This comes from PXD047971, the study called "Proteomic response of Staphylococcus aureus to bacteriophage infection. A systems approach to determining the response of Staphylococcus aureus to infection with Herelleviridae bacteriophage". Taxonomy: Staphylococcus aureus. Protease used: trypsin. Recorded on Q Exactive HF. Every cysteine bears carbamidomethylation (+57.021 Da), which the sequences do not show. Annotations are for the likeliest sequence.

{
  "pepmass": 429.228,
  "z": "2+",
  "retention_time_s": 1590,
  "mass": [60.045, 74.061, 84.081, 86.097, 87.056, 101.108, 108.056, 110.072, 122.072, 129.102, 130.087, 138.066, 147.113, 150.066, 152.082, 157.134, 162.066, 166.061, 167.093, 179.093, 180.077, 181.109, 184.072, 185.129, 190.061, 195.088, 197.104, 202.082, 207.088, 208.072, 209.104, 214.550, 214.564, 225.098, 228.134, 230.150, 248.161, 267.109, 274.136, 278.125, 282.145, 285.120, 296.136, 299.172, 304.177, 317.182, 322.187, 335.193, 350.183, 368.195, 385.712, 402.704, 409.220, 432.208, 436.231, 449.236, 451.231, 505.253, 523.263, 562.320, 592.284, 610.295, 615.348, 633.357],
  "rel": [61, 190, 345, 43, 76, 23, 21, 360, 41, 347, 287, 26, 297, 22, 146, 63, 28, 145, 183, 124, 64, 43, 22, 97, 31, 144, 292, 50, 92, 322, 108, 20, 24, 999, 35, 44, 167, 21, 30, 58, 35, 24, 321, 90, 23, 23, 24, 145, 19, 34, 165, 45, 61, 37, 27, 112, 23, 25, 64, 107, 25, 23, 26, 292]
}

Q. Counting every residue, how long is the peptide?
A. Residue count: 8.

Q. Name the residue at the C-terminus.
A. Residue: lysine (K).

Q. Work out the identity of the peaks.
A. 60.045: a1, 74.061: Imm-T, 84.081: Imm-K-NH3, 86.097: Imm-L/I, 87.056: Imm-N, 101.108: Imm-K, 110.072: Imm-H, 129.102: y1-H2O, 130.087: y1-NH3, 147.113: y1, 157.134: internal AL-CO, 181.109: internal HA-CO, 184.072: internal NS-H2O, 185.129: internal AL, 197.104: a2, 202.082: internal NS, 207.088: b2-H2O, 209.104: internal HA, 225.098: b2, 228.134: internal LN, 230.150: y2-H2O, 248.161: y2, 278.125: b3-H2O, 296.136: b3, 299.172: internal ALN, 317.182: y6^2, 322.187: internal HAL, 335.193: y3, 385.712: y7^2, 409.220: b4, 432.208: y4-NH3, 436.231: internal HALN, 449.236: y4, 505.253: b5-H2O, 523.263: b5, 562.320: y5, 592.284: b6-H2O, 610.295: b6, 615.348: y6-H2O, 633.357: y6

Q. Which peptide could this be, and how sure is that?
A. SHALNSTK, firm, 99%

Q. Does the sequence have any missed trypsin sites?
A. Zero missed sites.

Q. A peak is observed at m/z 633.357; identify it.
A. m/z 633.357 is labelled y6, which refers to the last 6 residues (ALNSTK), charge 1+.